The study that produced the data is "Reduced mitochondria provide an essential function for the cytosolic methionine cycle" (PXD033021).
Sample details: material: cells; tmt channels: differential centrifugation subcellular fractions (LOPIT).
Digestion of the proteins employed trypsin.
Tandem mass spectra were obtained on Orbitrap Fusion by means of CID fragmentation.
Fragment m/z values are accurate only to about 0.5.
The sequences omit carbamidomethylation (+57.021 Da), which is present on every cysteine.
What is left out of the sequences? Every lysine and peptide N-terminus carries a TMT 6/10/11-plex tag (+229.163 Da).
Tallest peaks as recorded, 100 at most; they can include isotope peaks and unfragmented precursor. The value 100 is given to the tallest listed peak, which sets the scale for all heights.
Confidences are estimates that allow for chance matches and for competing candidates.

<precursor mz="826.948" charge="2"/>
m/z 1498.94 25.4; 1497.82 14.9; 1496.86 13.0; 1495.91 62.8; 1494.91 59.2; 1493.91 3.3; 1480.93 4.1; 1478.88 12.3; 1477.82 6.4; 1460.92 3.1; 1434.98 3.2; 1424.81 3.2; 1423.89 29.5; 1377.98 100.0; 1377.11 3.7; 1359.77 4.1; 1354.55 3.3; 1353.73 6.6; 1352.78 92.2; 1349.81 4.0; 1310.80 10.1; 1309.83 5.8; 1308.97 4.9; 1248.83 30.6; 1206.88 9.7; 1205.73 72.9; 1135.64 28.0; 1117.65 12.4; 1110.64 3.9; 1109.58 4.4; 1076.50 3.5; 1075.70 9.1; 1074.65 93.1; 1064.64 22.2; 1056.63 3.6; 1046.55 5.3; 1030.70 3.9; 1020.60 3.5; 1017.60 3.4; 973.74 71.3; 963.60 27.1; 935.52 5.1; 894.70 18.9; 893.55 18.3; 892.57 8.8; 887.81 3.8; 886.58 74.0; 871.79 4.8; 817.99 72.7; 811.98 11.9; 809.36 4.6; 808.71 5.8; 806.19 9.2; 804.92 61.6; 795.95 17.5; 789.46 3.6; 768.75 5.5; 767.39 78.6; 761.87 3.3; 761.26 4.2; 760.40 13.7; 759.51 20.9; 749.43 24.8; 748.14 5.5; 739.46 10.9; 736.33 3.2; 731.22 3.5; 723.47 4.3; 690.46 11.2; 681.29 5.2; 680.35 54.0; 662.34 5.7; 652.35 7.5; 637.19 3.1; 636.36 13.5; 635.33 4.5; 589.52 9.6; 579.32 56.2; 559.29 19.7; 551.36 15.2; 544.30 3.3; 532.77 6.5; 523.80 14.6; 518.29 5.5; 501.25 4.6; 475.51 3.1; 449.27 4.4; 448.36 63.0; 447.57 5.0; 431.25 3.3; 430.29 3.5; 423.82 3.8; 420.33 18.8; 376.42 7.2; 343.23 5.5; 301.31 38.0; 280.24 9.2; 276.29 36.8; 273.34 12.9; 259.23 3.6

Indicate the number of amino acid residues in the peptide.
Length: 13 residues.

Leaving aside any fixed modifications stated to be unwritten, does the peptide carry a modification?
No, there is none to report.

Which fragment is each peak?
y2 +TR 276.29
y4 +IE 518.29
y5 +A 589.52
y6 +T 690.46
y7 +V 789.46
y8 +P 886.58
y9 +S 973.74
y10 +T 1074.65
y11 +M 1205.73
y12 +F 1352.78
b1 +A 301.31
b2 +F 448.36
b3 +M 579.32
b4 +T 680.35
b5 +S 767.39
b7 +PV 963.60
b8 +T 1064.64
b9 +A 1135.64
b10 +I 1248.83
b12 +ET 1478.88
y2-17 259.23
y4-17 501.25
y10-18 1056.63
b2-18 430.29
b4-18 662.34
b5-18 749.43
b8-18 1046.55
b9-18 1117.65
b11-18 1359.77
b12-18 1460.92
a1 273.34
a2 420.33
a3 551.36
a4 652.35
a5 739.46
a11 1349.81
precursor-18^2 817.99
b2 M+1 449.27
b4 M+1 681.29
y10 M+1 1075.70
y11 M+1 1206.88
y12 M+1 1353.73

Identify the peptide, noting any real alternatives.
  AFMTSPVTAIETR [0.99]

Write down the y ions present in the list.
y2, y4, y5, y6, y7, y8, y9, y10, y11 and y12.